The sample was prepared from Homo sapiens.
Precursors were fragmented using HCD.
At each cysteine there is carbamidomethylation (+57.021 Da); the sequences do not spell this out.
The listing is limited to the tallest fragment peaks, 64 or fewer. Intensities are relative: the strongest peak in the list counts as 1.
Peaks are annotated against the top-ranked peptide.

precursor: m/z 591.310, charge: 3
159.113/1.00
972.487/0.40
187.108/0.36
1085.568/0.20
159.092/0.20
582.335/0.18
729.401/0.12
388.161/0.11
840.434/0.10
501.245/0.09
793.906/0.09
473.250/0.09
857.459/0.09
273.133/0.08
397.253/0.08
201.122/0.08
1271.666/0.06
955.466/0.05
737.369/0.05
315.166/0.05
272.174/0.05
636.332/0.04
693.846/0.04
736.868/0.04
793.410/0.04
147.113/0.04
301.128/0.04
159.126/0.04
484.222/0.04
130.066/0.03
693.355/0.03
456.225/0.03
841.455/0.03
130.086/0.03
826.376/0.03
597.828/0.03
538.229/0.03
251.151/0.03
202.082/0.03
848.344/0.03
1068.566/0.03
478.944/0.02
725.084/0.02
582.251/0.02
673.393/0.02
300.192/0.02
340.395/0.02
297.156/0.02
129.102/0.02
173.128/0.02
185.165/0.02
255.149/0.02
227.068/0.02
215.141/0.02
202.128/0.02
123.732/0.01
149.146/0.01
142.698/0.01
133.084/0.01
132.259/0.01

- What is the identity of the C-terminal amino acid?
  Lysine, K.

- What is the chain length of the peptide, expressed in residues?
  It contains 15 residues.

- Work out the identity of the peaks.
  y1 +K = 147.113; y3 +HI = 397.253; y5 +GQ = 582.335; y6 +F = 729.401; y7 +Q = 857.459; y8 +D = 972.487; y9 +I = 1085.568; y10 +W = 1271.666; y10^2+ = 636.332; y11^2+ +N = 693.355; y12^2+ +S = 736.868; y13^2+ +L = 793.410; b2 +SV = 187.108; b3 +L = 300.192; y1-18 = 129.102; y1-17 = 130.086; y7-17 = 840.434; y8-17 = 955.466; y9-17 = 1068.566; a2 = 159.113; LS-28 internal = 173.128; LS internal = 201.122; SN internal = 202.082; HI internal = 251.151; NW-28 internal = 273.133; LSN-18 internal = 297.156; NW internal = 301.128; LSN internal = 315.166; SNW internal = 388.161; LSNW internal = 501.245; imm(W) = 159.092; LS internal isotope = 202.128; y12^2+ isotope = 737.369

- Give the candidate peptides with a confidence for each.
  SVLSNWIDQFGQHIK, firm, 99%

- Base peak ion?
  The annotation at m/z 159.113 is a2, which stands for the first 2 residues (SV), charge 1+, minus CO.

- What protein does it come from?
  Helicase-like transcription factor (HLTF, Q14527), residues 485 to 499.

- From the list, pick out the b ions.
  b2 and b3.

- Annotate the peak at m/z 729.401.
  It is y6 at m/z 729.401: the last 6 residues (FGQHIK), charge 1+.